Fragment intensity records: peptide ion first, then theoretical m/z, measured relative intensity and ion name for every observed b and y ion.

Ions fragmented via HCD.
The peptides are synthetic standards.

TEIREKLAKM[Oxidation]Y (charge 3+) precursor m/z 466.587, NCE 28
{182.081, 20} (y1),{231.098, 30} (b2),{250.645, 1} (b4++),{315.166, 1} (b5++),{321.170, 6} (y5++),
{329.117, 16} (y2),{379.214, 7} (b6++),{435.756, 16} (b7++),{457.212, 11} (y3),{471.274, 3} (b8++),
{500.283, 2} (b4),{527.789, 9} (y8++),{528.249, 20} (y4),{535.322, 33} (b9++),{584.331, 100} (y9++),
{608.840, 15} (b10++),{629.325, 5} (b5),{641.333, 16} (y5),{648.853, 35} (y10++),{757.420, 16} (b6),
{870.504, 2} (b7),{941.541, 4} (b8),{1069.636, 1} (b9)

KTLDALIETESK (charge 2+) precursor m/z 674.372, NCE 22
{147.113, 13} (y1),{230.150, 28} (b2),{234.145, 75} (y2),{343.234, 11} (b3),{363.187, 8} (y3),
{458.261, 51} (b4),{464.235, 33} (y4),{529.298, 13} (b5),{593.278, 29} (y5),{601.319, 2} (b11++),
{610.324, 5} (y11++),{642.382, 22} (b6),{706.362, 40} (y6),{755.466, 22} (b7),{819.446, 25} (y7),
{884.509, 20} (b8),{890.483, 51} (y8),{985.556, 6} (b9),{1005.510, 33} (y9),{1114.599, 41} (b10),
{1118.594, 54} (y10),{1201.631, 20} (b11),{1219.642, 100} (y11)

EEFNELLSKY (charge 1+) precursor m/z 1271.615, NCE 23
{510.292, 26} (y4),{623.376, 27} (y5),{649.246, 35} (b5),{752.419, 9} (y6),{762.330, 74} (b6),
{866.462, 11} (y7),{875.415, 100} (b7),{962.447, 61} (b8),{1013.530, 23} (y8),{1090.542, 86} (b9)

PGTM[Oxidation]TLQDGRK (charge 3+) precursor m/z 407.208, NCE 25
{147.113, 2} (y1),{155.081, 3} (b2),{180.621, 17} (y3++),{238.135, 14} (y4++),{256.129, 1} (b3),
{302.164, 11} (y5++),{358.706, 2} (y6++),{360.235, 28} (y3),{403.165, 14} (b4),{409.230, 2} (y7++),
{475.262, 100} (y4),{482.748, 2} (y8++),{504.212, 55} (b5),{533.271, 7} (y9++),{537.256, 2} (b10++),
{561.782, 24} (y10++),{603.321, 87} (y5),{617.296, 19} (b6),{716.405, 2} (y6),{745.355, 2} (b7),
{817.453, 2} (y7),{860.382, 2} (b8)